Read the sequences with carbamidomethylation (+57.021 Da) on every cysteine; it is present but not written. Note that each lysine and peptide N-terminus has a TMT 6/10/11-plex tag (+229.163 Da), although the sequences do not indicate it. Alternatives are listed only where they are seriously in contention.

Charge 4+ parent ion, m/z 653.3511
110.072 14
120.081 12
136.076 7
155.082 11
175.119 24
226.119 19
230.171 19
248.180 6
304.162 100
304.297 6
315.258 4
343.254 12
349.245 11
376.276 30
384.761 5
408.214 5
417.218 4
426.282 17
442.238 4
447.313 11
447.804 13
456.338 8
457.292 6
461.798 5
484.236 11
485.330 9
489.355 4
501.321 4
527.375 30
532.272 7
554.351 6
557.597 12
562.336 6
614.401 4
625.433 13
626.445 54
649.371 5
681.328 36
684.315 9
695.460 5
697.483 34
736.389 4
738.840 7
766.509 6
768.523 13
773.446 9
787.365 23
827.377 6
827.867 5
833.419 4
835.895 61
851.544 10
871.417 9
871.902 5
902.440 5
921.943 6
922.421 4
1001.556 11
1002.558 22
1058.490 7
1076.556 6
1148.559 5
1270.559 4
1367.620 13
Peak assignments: y1 = 175.12 | y2 = 304.16 | y11++ = 681.33 | y12++ = 738.84 | y13++ = 787.37 | y14++ = 835.90 | y14+++ = 557.60 | y15++ = 871.42 | y16++ = 921.94 | b1 = 343.25 | b2 = 456.34 | b3 = 527.38 | b4 = 626.45 | b5 = 697.48 | b6 = 768.52 | y14-NH3++ = 827.38 | a1 = 315.26 | Imm-F = 120.08 | whole tag = 230.17
Leading candidate: LLAVAATAPPDAPNREEVFDER
Conf.: 99%
Competing matches: -
Elemental formula: C112[13C]4H185N30[15N]O37; Monoisotopic mass: 2609.3652 Da; Backbone bonds with an ion: 13 of 21; Organism: Rattus norvegicus; Residues whose order the peaks leave open: A12-D20

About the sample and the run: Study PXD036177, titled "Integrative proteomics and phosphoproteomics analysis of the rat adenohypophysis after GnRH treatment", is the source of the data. The sample derives from Rattus norvegicus. Recorded for this sample: material: adenohypophysis; multiplexed conditions: negative control and GnRH (gonadorelin) treated. Protease: trypsin. Data were collected with HCD fragmentation on Q Exactive HF.